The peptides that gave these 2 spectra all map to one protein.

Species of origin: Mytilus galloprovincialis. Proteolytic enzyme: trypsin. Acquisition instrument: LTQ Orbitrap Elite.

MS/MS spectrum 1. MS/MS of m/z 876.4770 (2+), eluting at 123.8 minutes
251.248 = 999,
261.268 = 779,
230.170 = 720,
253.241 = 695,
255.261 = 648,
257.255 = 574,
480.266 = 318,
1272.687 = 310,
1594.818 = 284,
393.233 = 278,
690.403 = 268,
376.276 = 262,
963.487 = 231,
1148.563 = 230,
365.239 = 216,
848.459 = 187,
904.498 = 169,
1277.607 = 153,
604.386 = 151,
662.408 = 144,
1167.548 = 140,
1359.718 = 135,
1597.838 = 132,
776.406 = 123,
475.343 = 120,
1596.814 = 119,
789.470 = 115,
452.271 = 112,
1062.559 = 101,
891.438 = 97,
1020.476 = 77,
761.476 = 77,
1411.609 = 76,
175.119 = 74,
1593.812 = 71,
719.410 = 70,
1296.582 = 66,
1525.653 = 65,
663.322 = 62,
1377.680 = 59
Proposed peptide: [TMT6plex]-YSPLVDEDEVK[TMT6plex] (very high)
Peak labels:
230.170	tag ion
365.239	a(1)
376.276	y(1)
393.233	b(1)
452.271	a(2)
475.343	y(2)
480.266	b(2)
604.386	y(3)
662.408	a(4)
690.403	b(4)
719.410	y(4)
761.476	a(5)
789.470	b(5)
848.459	y(5)
904.498	b(6)
963.487	y(6)
1062.559	y(7)
1148.563	b(8)
1272.687	y(9)
1277.607	b(9)
1359.718	y(10)

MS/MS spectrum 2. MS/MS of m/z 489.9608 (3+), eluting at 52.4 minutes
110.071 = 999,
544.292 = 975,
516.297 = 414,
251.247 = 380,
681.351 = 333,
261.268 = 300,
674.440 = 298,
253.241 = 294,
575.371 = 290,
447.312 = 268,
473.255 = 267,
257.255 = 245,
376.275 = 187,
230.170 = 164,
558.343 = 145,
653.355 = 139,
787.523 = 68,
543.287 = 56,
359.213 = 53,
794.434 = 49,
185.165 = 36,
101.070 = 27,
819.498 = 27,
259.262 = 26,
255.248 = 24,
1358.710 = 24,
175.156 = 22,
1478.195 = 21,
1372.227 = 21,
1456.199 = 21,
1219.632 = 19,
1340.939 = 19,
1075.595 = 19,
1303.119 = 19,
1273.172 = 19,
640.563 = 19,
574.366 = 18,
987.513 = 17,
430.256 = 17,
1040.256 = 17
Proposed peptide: [TMT6plex]-ENAHLVQAK[TMT6plex] (very high)
Peak labels:
101.070	imm(Q)
110.071	imm(H)
230.170	tag ion
359.213	b(1)
376.275	y(1)
447.312	y(2)
473.255	b(2)
516.297	a(3)
544.292	b(3)
558.343	y(3)-NH3
575.371	y(3)
653.355	a(4)
674.440	y(4)
681.351	b(4)
787.523	y(5)
794.434	b(5)

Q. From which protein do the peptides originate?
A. glutamate dehydrogenase [NAD(P)(+)] (MGAL_10B037537, A0A8B6DR79).

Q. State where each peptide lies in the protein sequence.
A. YSPLVDEDEVK (136-146), ENAHLVQAK (375-383).

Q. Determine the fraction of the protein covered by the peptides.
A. Of the 542 residues in the protein, the peptides cover 20, or 4%.